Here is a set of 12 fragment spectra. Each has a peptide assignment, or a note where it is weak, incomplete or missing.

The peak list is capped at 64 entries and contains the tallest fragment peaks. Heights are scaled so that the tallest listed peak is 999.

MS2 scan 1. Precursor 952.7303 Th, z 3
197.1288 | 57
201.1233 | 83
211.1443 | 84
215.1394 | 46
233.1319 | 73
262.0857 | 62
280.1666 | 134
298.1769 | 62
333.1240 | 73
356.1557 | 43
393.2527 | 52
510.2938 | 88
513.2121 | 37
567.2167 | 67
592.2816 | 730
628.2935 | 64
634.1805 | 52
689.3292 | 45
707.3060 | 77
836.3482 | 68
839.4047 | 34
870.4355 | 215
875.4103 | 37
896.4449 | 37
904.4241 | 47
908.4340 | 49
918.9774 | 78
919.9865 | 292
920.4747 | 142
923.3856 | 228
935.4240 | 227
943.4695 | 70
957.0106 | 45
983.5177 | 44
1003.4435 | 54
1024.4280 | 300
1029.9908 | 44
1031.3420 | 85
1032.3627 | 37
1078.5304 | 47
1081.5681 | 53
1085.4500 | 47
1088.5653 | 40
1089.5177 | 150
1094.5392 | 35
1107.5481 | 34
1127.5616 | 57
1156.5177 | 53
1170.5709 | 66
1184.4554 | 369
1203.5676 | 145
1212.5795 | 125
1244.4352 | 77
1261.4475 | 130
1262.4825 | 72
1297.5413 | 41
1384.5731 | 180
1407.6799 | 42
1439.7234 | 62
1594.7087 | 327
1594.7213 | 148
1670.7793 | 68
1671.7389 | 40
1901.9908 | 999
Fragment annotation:
| m/z | ion |
|---|---|
| 592.2816 | y5 |
| 707.3060 | y6 |
| 836.3482 | y7 |
| 923.3856 | y8 |
| 1024.4280 | y9 |
| 1184.4554 | y10 |
| 1297.5413 | y11 |
| 1384.5731 | y12 |
| 1594.7087 | y14 |
| 634.1805 | b5 |
| 1031.3420 | b8 |
| 1261.4475 | b10 |
| 1671.7389 | b14 |
| 1244.4352 | b10-NH3 |
| 280.1666 | int. PIS-H2O |
| 298.1769 | int. PIS |
| 628.2935 | int. PNWMV |
Assignment: NDEDC[Carbamidomethyl]PNWMVPISIC[Carbamidomethyl]TSEDPSC[Carbamidomethyl]TK with an M+1 precursor - 0.90

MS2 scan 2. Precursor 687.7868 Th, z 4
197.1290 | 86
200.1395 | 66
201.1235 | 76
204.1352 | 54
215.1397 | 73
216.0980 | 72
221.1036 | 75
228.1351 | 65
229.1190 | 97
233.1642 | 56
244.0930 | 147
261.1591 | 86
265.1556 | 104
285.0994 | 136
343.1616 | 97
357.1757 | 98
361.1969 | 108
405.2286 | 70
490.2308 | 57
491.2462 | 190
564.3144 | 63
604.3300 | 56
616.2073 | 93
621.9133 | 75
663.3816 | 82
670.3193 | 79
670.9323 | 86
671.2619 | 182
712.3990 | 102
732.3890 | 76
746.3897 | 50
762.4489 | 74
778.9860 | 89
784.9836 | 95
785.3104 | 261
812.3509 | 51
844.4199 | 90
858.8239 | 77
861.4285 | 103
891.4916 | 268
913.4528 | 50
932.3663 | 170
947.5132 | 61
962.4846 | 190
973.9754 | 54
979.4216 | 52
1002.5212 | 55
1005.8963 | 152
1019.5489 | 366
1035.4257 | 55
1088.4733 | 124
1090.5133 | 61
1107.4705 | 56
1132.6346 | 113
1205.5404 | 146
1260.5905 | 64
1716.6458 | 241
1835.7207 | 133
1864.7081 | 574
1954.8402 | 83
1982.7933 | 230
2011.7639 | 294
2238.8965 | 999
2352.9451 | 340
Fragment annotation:
| m/z | ion |
|---|---|
| 265.1556 | y2 |
| 285.0994 | b2 |
| 616.2073 | b5 |
| 1716.6458 | b14 |
| 858.8239 | b14++ |
| 932.3663 | b15++ |
| 621.9133 | b15+++ |
| 1005.8963 | b16++ |
| 670.9323 | b16+++ |
| 2238.8965 | b18 |
| 2352.9451 | b19 |
| 784.9836 | b19+++ |
| 221.1036 | b2-CH4SO |
| 343.1616 | int. LDN |
| 490.2308 | int. FLDN |
| 671.2619 | b16+++ isotope |
Assignment: M[Oxidation]HSEDSPDHHDHQFFFLDNMVF - 0.85

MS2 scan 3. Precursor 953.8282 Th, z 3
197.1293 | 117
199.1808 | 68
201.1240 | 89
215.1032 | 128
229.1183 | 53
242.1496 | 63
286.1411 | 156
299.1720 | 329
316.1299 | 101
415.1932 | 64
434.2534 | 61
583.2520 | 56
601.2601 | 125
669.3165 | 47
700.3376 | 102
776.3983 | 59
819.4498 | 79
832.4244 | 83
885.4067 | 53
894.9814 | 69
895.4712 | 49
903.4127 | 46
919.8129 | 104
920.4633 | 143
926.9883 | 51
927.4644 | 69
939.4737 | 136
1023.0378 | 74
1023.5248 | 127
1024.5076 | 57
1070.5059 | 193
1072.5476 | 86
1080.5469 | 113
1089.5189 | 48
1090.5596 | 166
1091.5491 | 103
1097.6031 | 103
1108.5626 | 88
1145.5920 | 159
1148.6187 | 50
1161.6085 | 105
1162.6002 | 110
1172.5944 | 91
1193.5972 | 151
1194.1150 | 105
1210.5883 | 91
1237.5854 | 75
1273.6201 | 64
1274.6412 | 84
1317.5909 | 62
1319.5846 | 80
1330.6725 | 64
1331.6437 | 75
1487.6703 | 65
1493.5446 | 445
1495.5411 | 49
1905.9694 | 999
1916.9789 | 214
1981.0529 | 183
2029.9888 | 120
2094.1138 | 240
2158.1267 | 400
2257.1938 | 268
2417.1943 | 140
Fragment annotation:
| m/z | ion |
|---|---|
| 776.3983 | y8 |
| 1172.5944 | y11 |
| 1916.9789 | y18 |
| 1023.0378 | y19++ |
| 2158.1267 | y20 |
| 2257.1938 | y21 |
| 286.1411 | b3 |
| 601.2601 | b5 |
| 700.3376 | b6 |
| 1070.5059 | b9 |
| 583.2520 | b5-H2O |
| 939.4737 | b17-H2O++ |
| 415.1932 | int. WEV |
Assignment: VGEWEVIQESGTTLRPLWGP[Oxidation]GLTGMK with an M+2 precursor - 0.50; or VGEWEVIQESGTTLRPLWGPGLTGM[Oxidation]K with an M+2 precursor - 0.35
Positional isomers that this scan does not fully resolve.

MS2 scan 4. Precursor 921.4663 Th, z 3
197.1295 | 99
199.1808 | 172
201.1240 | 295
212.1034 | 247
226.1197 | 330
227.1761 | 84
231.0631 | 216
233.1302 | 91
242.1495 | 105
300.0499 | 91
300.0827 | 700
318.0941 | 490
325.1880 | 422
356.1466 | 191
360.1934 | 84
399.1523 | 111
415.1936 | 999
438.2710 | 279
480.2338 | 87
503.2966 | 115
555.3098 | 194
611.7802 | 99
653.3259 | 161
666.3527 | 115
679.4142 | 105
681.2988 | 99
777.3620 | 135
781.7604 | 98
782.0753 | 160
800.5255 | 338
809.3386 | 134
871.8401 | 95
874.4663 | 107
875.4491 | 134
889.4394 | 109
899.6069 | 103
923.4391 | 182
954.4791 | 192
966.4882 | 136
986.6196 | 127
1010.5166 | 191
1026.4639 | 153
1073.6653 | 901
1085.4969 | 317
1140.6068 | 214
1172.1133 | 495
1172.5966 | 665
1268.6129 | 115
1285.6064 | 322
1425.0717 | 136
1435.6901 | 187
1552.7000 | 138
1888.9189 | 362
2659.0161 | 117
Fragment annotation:
| m/z | ion |
|---|---|
| 503.2966 | y4 |
| 666.3527 | y5 |
| 874.4663 | y7 |
| 1552.7000 | y13 |
| 1010.5166 | y17++ |
| 1172.5966 | y20++ |
| 231.0631 | b2 |
| 318.0941 | b3 |
| 360.1934 | y6-H2O++ |
| 1888.9189 | y16-H2O |
| 1140.6068 | y20-CH4SO++ |
| 300.0827 | b3-H2O |
| 399.1523 | b4-H2O |
| 325.1880 | int. PNL |
| 438.2710 | int. PNLI |
| 679.4142 | int. PNLIQL |
Assignment: DDSVPNLIQLITN[Deamidated]SVEM[Oxidation]HAYTVQR with an M+2 precursor - 0.50; or DDSVPNLIQLITNSVEM[Oxidation]HAYTVQR with an M+3 precursor - 0.35; or DDSVPNLIQ[Deamidated]LITNSVEM[Oxidation]HAYTVQR with an M+2 precursor - 0.05
The extra dalton could be deamidation or an isotope peak.

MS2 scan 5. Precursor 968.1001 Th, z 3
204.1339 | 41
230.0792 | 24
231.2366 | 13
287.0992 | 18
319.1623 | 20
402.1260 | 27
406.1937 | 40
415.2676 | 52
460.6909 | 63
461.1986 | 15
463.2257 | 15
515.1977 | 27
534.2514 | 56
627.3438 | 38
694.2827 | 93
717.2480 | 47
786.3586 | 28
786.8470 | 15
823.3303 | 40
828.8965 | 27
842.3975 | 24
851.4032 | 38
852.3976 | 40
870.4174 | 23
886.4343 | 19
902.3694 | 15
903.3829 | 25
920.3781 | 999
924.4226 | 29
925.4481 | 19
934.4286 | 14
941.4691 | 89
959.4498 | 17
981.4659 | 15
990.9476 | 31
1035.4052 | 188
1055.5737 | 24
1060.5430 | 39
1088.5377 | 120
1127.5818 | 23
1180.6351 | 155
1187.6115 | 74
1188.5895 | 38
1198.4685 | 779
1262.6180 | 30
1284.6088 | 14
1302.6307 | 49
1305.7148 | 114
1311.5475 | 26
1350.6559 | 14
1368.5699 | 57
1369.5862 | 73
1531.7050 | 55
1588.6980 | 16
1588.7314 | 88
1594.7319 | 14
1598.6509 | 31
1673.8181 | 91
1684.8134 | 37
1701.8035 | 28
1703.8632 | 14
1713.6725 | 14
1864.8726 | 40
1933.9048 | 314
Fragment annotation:
| m/z | ion |
|---|---|
| 204.1339 | y2 |
| 319.1623 | y3 |
| 406.1937 | y4 |
| 1598.6509 | y14 |
| 1713.6725 | y15 |
| 415.2676 | b4 |
| 627.3438 | b6 |
| 870.4174 | b8 |
| 941.4691 | b9 |
| 1088.5377 | b10 |
| 1187.6115 | b11 |
| 1302.6307 | b12 |
| 1531.7050 | b14 |
| 1588.7314 | b15 |
| 1701.8035 | b16 |
| 851.4032 | b16++ |
| 1864.8726 | b17 |
| 1284.6088 | b12-H2O |
| 786.3586 | b15-NH3++ |
| 842.3975 | b16-H2O++ |
| 924.4226 | b17-NH3++ |
| 1368.5699 | b25-H2O++ |
| 1060.5430 | a10 |
| 1673.8181 | a16 |
| 287.0992 | int. NDG |
| 402.1260 | int. DNDG |
Assignment: KTGKPDENAFVDNDGIYDPEC[Carbamidomethyl]ESDGK with an M+2 precursor - 0.99

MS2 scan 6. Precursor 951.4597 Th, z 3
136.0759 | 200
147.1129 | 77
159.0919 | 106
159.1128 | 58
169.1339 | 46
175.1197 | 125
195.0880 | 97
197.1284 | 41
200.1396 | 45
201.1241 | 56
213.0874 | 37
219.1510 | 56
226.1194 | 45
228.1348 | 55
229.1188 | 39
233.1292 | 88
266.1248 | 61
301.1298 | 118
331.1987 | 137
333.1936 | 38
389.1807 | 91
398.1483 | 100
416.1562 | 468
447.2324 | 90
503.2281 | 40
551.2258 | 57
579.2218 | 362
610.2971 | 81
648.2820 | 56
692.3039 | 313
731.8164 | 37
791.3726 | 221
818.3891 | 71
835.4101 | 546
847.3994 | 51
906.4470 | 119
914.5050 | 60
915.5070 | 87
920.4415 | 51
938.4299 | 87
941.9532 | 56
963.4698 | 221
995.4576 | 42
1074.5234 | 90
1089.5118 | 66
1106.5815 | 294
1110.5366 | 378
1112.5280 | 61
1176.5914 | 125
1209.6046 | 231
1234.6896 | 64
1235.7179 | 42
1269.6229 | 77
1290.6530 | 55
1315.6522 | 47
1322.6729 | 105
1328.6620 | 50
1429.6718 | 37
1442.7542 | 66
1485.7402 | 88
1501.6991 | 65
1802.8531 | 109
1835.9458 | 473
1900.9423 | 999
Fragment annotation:
| m/z | ion |
|---|---|
| 147.1129 | y1 |
| 333.1936 | y2 |
| 447.2324 | y3 |
| 610.2971 | y4 |
| 835.4101 | y7 |
| 906.4470 | y8 |
| 963.4698 | y9 |
| 1110.5366 | y10 |
| 1209.6046 | y11 |
| 1485.7402 | y13 |
| 818.3891 | y7-NH3 |
| 941.9532 | y16-H2O++ |
| 226.1194 | int. GAP |
| 389.1807 | int. PGAY |
| 416.1562 | int. DYH |
| 503.2281 | int. PGAYN |
| 579.2218 | int. DYHY |
| 136.0759 | imm(Y) |
| 159.0919 | imm(W) |
Assignment: QGMSATFTKDYHYLVFGAPGAYNWK - 0.90

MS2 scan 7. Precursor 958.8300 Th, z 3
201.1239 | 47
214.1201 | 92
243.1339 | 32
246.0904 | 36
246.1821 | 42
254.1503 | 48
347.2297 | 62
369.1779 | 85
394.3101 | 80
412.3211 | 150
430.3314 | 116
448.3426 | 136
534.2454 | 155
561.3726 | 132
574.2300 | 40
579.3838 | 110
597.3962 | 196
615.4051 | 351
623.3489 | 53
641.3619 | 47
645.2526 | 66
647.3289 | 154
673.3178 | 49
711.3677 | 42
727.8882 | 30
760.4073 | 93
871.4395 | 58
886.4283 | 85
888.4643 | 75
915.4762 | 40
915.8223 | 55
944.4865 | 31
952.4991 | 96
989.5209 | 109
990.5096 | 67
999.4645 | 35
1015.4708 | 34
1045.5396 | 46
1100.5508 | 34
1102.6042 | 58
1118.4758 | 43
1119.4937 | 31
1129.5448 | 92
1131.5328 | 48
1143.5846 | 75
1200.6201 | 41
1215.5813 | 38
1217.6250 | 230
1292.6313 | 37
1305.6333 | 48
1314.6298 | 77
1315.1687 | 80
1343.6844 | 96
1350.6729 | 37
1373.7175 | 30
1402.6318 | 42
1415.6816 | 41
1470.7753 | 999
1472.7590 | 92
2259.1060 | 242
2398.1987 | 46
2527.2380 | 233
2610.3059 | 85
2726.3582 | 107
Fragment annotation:
| m/z | ion |
|---|---|
| 246.1821 | y2 |
| 347.2297 | y3 |
| 915.4762 | y23+++ |
| 886.4283 | b7 |
| 1215.5813 | b10 |
| 1415.6816 | b12 |
| 2398.1987 | b20 |
| 2527.2380 | b21 |
| 1314.6298 | b22++ |
| 2610.3059 | b22-H2O |
| 1305.6333 | b22-H2O++ |
| 952.4991 | p-H2O+++ |
Assignment: EREEQLTSLEAELTQLREELETVK with an M+1 precursor - 0.45; or EREEQLTSLEAELTQ[Deamidated]LREELETVK - 0.05
The extra dalton could be deamidation or an isotope peak.

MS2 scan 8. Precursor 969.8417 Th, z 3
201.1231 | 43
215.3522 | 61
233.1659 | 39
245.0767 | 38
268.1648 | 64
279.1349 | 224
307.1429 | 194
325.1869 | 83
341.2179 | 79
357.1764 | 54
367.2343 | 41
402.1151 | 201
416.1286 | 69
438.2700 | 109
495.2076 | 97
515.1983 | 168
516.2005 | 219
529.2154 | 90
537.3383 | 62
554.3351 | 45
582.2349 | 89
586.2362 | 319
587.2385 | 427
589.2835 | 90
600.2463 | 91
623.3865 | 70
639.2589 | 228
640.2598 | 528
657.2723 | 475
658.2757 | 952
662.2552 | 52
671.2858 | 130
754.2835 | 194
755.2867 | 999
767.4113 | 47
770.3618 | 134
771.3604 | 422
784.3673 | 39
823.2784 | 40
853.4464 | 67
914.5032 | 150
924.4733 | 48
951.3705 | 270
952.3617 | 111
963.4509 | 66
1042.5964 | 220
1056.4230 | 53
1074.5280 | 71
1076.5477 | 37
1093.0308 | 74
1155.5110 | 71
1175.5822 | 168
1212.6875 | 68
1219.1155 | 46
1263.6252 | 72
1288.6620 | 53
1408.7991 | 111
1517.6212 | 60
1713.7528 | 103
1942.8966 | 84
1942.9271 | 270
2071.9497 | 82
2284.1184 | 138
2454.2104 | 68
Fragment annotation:
| m/z | ion |
|---|---|
| 554.3351 | y4 |
| 853.4464 | y7 |
| 924.4733 | y8 |
| 1175.5822 | y10 |
| 1942.9271 | y18 |
| 2071.9497 | y19 |
| 1093.0308 | y20++ |
| 2284.1184 | y21 |
| 2454.2104 | y23 |
| 623.3865 | b7 |
| 963.4509 | y18-NH3++ |
| 1219.1155 | y23-NH3++ |
Assignment: GKPVAGIVIEPIQAEGGDNHASPDFFIK with an M+1 precursor - 0.80

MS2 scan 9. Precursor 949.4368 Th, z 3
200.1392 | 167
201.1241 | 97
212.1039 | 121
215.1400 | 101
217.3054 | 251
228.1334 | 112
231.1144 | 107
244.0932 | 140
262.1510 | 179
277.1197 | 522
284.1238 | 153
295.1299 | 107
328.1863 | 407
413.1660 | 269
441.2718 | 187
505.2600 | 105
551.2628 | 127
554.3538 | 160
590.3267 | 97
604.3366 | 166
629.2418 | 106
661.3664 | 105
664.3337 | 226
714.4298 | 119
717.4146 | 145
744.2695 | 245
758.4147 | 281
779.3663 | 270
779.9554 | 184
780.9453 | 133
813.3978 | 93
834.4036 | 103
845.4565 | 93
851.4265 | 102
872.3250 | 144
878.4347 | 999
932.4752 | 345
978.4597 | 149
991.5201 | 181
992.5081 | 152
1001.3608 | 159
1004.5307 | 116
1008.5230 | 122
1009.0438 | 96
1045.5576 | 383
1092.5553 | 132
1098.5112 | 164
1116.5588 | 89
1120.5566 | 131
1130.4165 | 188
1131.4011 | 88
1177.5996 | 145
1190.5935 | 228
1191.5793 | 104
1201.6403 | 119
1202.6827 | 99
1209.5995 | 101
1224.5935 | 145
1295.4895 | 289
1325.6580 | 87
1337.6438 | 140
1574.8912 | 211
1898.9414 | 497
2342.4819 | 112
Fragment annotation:
| m/z | ion |
|---|---|
| 295.1299 | y2 |
| 1295.4895 | y11 |
| 328.1863 | b3 |
| 441.2718 | b4 |
| 554.3538 | b5 |
| 717.4146 | b6 |
| 1004.5307 | b9 |
| 1190.5935 | b11 |
| 1337.6438 | b12 |
| 277.1197 | y2-H2O |
Assignment: IVDILYATDEGFVIPDAESEDQEEF with an M+2 precursor - 0.90

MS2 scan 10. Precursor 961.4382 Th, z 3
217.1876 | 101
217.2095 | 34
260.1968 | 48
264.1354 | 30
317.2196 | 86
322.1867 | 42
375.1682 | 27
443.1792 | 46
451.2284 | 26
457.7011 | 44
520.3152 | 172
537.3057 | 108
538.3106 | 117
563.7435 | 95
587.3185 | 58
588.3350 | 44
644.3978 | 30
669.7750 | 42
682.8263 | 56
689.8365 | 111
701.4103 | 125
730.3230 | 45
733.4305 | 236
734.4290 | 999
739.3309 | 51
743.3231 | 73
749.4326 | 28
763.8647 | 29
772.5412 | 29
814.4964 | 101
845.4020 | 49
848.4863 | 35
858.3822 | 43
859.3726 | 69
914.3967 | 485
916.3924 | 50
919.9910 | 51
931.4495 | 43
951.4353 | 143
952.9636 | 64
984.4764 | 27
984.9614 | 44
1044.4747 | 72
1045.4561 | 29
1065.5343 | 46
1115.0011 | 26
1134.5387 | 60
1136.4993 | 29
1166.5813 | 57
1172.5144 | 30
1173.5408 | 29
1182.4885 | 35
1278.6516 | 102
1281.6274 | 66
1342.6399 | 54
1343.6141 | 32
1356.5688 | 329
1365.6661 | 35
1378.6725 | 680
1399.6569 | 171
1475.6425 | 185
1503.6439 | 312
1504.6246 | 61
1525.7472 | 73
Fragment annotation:
| m/z | ion |
|---|---|
| 260.1968 | y2 |
| 520.3152 | y4 |
| 749.4326 | y6 |
| 848.4863 | y7 |
| 1065.5343 | y9 |
| 1166.5813 | y10 |
| 1281.6274 | y11 |
| 1378.6725 | y12 |
| 689.8365 | y12++ |
| 1525.7472 | y13 |
| 914.3967 | b7 |
| 457.7011 | b7++ |
| 563.7435 | b9++ |
| 1356.5688 | b11 |
| 1503.6439 | b12 |
| 1044.4747 | y18-NH3++ |
| 669.7750 | b11-H2O++ |
| 743.3231 | b12-H2O++ |
| 1172.5144 | b20-H2O++ |
| 1475.6425 | a12 |
| 443.1792 | int. PDTE |
Assignment: YC[Carbamidomethyl]RPEAHPDTEFPDTGC[Carbamidomethyl]VTQPYLK with an M+1 precursor - 0.90

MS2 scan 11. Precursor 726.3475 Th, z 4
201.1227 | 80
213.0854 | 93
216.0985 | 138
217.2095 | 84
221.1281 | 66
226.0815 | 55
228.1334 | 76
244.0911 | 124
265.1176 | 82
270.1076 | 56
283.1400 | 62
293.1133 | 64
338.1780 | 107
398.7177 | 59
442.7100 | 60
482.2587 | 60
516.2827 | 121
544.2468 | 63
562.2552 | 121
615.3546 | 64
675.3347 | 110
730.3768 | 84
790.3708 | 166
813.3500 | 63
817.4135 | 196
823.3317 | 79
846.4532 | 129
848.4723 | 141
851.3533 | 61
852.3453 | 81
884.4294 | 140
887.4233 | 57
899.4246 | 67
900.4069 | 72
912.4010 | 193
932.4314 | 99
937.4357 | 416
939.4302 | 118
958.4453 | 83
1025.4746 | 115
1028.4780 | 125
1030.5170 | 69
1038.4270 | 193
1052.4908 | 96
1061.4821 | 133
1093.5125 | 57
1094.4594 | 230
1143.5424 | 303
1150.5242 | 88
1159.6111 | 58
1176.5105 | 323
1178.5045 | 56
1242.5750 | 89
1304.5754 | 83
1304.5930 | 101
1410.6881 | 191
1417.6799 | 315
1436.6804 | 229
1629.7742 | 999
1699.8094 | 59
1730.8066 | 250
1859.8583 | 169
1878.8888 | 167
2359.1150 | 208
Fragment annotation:
| m/z | ion |
|---|---|
| 516.2827 | y4 |
| 615.3546 | y5 |
| 730.3768 | y6 |
| 817.4135 | y7 |
| 932.4314 | y8 |
| 1061.4821 | y9 |
| 1176.5105 | y10 |
| 1304.5930 | y11 |
| 1417.6799 | y12 |
| 1629.7742 | y14 |
| 1730.8066 | y15 |
| 939.4302 | y16++ |
| 2359.1150 | y21 |
| 244.0911 | b2 |
| 544.2468 | b5 |
| 813.3500 | b8 |
| 912.4010 | b9 |
| 1025.4746 | b10 |
| 1859.8583 | y16-H2O |
| 226.0815 | b2-H2O |
| 1242.5750 | b23-NH3++ |
| 216.0985 | a2 |
| 213.0854 | int. PD |
| 228.1334 | int. NI |
| 270.1076 | int. PGD |
| 482.2587 | int. PGDVL |
Assignment: NEN[Deamidated]GKPGDVLFTPDIKDEDSDVNNIR - 0.90

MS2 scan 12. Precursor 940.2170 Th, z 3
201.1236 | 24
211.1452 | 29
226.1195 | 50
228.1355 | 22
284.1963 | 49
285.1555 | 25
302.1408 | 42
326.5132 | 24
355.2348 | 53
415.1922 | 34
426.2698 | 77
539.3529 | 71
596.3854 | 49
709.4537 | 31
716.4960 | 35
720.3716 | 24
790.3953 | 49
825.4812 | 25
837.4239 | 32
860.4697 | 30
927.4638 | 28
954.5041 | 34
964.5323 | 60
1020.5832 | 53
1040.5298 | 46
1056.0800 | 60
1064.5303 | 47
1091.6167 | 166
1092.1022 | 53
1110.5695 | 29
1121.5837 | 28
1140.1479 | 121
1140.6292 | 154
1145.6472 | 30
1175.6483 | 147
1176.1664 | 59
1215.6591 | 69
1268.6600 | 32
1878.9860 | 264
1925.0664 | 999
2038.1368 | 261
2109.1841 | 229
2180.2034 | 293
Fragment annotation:
| m/z | ion |
|---|---|
| 1925.0664 | y18 |
| 2038.1368 | y19 |
| 2109.1841 | y20 |
| 2180.2034 | y21 |
| 1140.1479 | y22++ |
| 1175.6483 | y23++ |
| 284.1963 | b3 |
| 355.2348 | b4 |
| 539.3529 | b6 |
| 709.4537 | b8 |
| 954.5041 | y18-NH3++ |
| 211.1452 | int. IP |
Assignment: IAVALAVAAIPEGLPAVITTC[Carbamidomethyl]LALGTRR with an M+1 precursor - 0.90

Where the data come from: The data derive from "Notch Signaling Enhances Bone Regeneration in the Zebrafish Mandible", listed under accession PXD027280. The sample was taken from Danio rerio. Digestion of the proteins employed trypsin. These spectra were measured on Q Exactive HF. These are deconvoluted peaks, so an ion of higher charge, the precursor included, can appear at its 1+ m/z.